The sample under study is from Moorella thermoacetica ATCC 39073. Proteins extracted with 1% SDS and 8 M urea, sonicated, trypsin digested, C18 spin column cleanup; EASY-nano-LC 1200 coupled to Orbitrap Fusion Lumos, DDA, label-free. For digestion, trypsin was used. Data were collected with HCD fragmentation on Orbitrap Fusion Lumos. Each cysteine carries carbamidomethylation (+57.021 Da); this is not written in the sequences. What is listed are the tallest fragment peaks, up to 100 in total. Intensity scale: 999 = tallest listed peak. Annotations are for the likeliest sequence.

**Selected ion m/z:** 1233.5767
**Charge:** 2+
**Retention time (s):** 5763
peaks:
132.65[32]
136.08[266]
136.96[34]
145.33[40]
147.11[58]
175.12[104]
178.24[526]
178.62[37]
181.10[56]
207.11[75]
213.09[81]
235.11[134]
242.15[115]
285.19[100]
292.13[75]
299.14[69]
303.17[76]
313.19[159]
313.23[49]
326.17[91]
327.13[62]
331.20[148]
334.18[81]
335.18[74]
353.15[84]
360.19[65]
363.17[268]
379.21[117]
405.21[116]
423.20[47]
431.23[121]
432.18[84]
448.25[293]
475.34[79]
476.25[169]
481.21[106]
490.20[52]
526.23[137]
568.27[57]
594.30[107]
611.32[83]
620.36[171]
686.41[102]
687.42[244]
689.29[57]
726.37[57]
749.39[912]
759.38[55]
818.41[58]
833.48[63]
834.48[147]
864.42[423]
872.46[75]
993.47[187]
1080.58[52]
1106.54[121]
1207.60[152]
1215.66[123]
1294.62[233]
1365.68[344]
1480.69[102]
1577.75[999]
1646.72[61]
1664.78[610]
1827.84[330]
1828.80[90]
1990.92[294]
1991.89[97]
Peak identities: 175.12 [y1] | 379.21 [y3] | 620.36 [y5] | 749.39 [y6] | 864.42 [y7] | 993.47 [y8] | 1106.54 [y9] | 1207.60 [y10] | 1294.62 [y11] | 1365.68 [y12] | 1480.69 [y13] | 1577.75 [y14] | 1664.78 [y15] | 1827.84 [y16] | 1990.92 [y17] | 235.11 [b2] | 363.17 [b4] | 476.25 [b5] | 1828.80 [b17-18] | 207.11 [a2] | 448.25 [a5] | 213.09 [int. PD] | 242.15 [int. LQ] | 299.14 [int. YY-28] | 313.19 [int. AAGI] | 327.13 [int. YY] | 334.18 [int. GIY] | 405.21 [int. AGIY] | 136.08 [imm Y]
Peptide call: YAAGIYYSPDASTLEN[+0.9840]ELQGFR
Probability correct: 98%
Mods: deamidation on N16
Cleavages seen: 17 of 21
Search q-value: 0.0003
Taxon: Moorella thermoacetica
Residues whose order the peaks leave open: Y1-A2, A3-G4, L18-Q19, G20-F21